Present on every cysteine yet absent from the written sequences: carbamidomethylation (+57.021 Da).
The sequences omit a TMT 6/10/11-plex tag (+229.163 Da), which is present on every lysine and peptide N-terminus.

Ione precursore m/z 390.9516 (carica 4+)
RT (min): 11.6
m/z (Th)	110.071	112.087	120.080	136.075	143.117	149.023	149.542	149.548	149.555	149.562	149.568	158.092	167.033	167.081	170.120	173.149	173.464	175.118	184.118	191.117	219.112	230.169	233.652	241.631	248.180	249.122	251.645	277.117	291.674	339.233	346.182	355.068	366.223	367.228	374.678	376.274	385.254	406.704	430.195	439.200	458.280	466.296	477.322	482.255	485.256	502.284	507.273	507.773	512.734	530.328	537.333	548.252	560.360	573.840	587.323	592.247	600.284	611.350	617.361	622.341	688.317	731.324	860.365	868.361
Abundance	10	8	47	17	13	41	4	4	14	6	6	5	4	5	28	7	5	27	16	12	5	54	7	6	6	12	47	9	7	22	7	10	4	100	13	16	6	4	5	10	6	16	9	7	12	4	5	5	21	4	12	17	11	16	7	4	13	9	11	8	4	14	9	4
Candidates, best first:
  HVAFEMDGNRR (near certain)
Calculated monoisotopic mass: 1559.7830 Da
Precursor error: -3.6 ppm
Explained intensity: 61%
Backbone bonds with an ion: 7 of 10
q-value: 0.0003
Protein's organism: Chaetomium thermophilum
Order not shown by the fragments: M6-D7, G8-R10
What each peak is: {"y1 +R": 175.12, "y4 +GNR": 502.28, "y4 2+": 251.65, "y6 2+ +MD": 374.68, "y7 2+ +E": 439.20, "y8 2+ +F": 512.73, "y9 2+ +A": 548.25, "b1 +H": 367.23, "b1 2+": 184.12, "b2 +V": 466.30, "b2 2+": 233.65, "b3 +A": 537.33, "y1-NH3": 158.09, "y4-NH3": 485.26, "y5-NH3": 600.28, "y6-NH3": 731.32, "y7-NH3": 860.37, "y7-H2O 2+": 430.20, "a1": 339.23, "internal AF-CO": 191.12, "internal AF": 219.11, "internal FE-CO": 249.12, "internal FE": 277.12, "Imm-H": 110.07, "Imm-R-NH3": 112.09, "Imm-F": 120.08, "cleaved tag": 230.17}

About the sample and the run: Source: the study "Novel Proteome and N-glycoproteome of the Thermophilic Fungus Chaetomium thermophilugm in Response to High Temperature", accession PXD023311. Taxonomy: Thermochaetoides thermophila. Sample details: strain: CGMCC 3.17990; material: mycelium; medium: CCM medium; time: 3 days growth; temperature: 30, 50 and 55 °C mixed in one TMT set; fraction: 6. Proteins were cut into peptides with trypsin. MS instrument: Q Exactive Plus | fragmentation: HCD.